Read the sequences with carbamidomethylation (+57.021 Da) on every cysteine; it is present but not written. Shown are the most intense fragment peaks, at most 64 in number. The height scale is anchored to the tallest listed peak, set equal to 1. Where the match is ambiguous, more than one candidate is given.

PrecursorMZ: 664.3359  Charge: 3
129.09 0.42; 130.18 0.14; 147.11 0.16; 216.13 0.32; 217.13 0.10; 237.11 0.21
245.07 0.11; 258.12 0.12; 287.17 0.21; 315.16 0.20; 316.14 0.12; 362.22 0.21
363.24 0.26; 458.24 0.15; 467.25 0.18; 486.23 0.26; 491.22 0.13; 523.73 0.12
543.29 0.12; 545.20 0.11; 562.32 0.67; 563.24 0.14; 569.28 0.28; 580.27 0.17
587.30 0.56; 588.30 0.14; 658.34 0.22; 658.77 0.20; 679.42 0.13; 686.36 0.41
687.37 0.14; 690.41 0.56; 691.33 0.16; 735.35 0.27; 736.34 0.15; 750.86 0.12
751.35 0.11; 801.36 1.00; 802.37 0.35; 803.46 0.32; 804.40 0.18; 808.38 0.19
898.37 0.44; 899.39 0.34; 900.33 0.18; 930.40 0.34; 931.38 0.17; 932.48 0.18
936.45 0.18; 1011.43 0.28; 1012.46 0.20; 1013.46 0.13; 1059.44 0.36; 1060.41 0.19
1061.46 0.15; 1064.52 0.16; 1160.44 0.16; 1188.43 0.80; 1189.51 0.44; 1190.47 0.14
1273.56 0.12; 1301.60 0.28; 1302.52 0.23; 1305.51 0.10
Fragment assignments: 147.11 [y1], 362.22 [y3], 491.22 [y4], 562.32 [y5], 690.41 [y6], 803.46 [y7], 932.48 [y8], 467.25 [y8²⁺], 1305.51 [y11], 486.23 [b4], 587.30 [b5], 686.36 [b6], 801.36 [b7], 930.40 [b8], 1059.44 [b9], 1188.43 [b10], 1301.60 [b11], 750.86 [b13²⁺], 545.20 [y5-NH3], 129.09 [a1 or y1-H2O], 258.12 [a2 or y2-NH3], 569.28 [b5-H2O or y15³⁺], 563.24 [y5+i], 588.30 [b5+i], 687.37 [b6+i], 691.33 [y6+i], 802.37 [b7+i], 804.40 [y7+i], 931.38 [b8+i], 1060.41 [b9+i], 1189.51 [b10+i], 1302.52 [b11+i]
Suggested sequence: RESITVDEEEIKAESQK (prob. 99%)
Formula: C82H139N23O34 | Theoretical neutral mass: 1989.9855 Da | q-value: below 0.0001 | Source protein: Trigger factor (tig, Q118P4) | Protein positions: 379-395 | Neutral mass: 1989.986 Da | Order not fixed by the main ion series: R1-I4, S15-Q16

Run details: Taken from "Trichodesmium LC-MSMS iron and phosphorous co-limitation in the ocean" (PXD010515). Sample organism: Trichodesmium erythraeum IMS101. The sample: strain: IMS101. The enzyme used for digestion was trypsin. The experiment used Orbitrap Fusion as its mass spectrometer. Fragment masses are of low resolution, good to about 0.5 m/z.